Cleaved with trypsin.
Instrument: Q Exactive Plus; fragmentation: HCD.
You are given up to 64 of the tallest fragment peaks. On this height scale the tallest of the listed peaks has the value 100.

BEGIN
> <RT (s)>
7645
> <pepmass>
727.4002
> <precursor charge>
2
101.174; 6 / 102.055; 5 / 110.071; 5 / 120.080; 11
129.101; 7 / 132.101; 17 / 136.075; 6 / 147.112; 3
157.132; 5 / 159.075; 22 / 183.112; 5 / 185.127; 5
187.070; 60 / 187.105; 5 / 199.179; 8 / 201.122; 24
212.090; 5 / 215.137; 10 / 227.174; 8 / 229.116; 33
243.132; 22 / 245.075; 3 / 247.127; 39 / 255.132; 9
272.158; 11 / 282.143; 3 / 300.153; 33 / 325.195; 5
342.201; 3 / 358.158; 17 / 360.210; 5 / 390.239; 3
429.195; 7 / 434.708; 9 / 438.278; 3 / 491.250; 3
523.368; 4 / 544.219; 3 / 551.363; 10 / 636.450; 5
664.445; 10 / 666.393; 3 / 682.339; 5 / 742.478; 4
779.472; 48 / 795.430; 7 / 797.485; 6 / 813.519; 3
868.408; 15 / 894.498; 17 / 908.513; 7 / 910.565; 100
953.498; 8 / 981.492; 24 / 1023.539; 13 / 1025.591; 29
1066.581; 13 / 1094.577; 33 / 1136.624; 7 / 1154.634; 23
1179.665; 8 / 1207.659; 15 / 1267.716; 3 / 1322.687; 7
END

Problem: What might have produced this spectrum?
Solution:
#1 DALEDPARLLLDL (high, 99%)

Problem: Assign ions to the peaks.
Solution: imm. E = 102.055, y1 = 132.101, internal AL-CO = 157.132, a2 = 159.075, internal AL = 185.127, b2 = 187.070, internal LL-CO = 199.179, internal LE-CO = 215.137, internal LL = 227.174, y2-H2O = 229.116, internal LE = 243.132, internal ED = 245.075, y2 = 247.127, a3 = 272.158, b3-H2O = 282.143, b3 = 300.153, internal PAR = 325.195, y3-H2O = 342.201, internal LED = 358.158, y3 = 360.210, b4 = 429.195, b8++ = 434.708, internal PARL = 438.278, b9++ = 491.250, b5 = 544.219, internal PARLL = 551.363, internal PARLLL = 664.445, y6 = 742.478, y7 = 813.519, b8 = 868.408, y8 = 910.565, a9 = 953.498, b9 = 981.492, y9 = 1025.591, a10 = 1066.581, b10 = 1094.577, y10-H2O = 1136.624, y10 = 1154.634, a11 = 1179.665, b11 = 1207.659, y11 = 1267.716, b12 = 1322.687

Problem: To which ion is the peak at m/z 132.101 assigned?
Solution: That peak, m/z 132.101, is y1: the last residue (L), charge 1+.